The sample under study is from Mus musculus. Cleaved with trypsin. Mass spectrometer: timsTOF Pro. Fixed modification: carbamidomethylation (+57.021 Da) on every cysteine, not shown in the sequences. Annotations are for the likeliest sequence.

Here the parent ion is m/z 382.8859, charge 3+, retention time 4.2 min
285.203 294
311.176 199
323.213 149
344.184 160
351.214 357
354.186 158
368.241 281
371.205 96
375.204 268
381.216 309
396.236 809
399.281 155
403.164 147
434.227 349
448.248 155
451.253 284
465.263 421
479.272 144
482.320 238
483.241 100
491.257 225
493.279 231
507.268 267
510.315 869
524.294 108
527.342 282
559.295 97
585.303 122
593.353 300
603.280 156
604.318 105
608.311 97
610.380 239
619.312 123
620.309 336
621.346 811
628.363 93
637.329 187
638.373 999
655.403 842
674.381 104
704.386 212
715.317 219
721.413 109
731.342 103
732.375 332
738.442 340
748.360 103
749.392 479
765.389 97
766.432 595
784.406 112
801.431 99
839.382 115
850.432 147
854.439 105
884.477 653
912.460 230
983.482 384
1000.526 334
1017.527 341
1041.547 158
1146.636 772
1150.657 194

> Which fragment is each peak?
285.203 b2
311.176 b5-NH3^2
375.204 b6-NH3^2
381.216 y3
482.320 a4
510.315 b4
610.380 a5
620.309 y5-NH3
621.346 b5-NH3
637.329 y5
638.373 b5
738.442 a6
748.360 y6-NH3
765.389 y6
766.432 b6
912.460 b7-NH3
1000.526 b8
1146.636 p

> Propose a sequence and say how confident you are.
1. RKPQQQYAK, high, 99%